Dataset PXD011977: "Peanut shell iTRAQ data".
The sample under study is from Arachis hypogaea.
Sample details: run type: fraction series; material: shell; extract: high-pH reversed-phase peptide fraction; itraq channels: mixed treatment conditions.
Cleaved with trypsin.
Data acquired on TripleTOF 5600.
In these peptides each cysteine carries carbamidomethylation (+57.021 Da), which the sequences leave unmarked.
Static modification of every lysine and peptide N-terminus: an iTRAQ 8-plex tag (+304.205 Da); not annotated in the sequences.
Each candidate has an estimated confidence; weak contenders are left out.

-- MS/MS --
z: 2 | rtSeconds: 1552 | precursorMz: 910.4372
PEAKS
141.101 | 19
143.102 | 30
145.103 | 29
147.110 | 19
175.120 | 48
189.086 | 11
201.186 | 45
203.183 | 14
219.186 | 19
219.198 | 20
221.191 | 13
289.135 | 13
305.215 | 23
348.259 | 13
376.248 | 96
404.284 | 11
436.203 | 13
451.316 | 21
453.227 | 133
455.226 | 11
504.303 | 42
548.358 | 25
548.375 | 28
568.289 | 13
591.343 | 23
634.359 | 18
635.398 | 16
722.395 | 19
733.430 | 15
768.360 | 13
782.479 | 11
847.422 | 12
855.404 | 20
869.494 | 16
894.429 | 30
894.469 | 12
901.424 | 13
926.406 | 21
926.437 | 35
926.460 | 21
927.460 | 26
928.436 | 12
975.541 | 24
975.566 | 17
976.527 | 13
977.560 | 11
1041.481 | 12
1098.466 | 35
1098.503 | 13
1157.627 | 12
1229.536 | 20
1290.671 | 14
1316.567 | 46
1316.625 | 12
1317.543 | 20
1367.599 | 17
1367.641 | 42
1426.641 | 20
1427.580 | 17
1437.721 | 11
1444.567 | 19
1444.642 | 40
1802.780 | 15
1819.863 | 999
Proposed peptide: AQSMGDASSLDFMR, 0.99
Theoretical neutral mass: 1818.8547 Da
Precursor mass error: +2.8 ppm
Intensity explained: 70%
Bonds covered: 10 of 13
Interpreted peaks:
- y1, 175.120
- y2-NH3, 289.135
- cleaved tag, 305.215
- a1, 348.259
- b1, 376.248
- y3-NH3, 436.203
- y3, 453.227
- b2, 504.303
- b3, 591.343
- b4, 722.395
- y6, 768.360
- y7, 855.404
- b6, 894.429
- prec-H2O 2+, 901.424
- y8, 926.437
- y9, 1041.481
- y10, 1098.503
- y11, 1229.536
- y12, 1316.567
- b11, 1367.641
- y13-NH3, 1427.580
- y13, 1444.642
- prec, 1819.863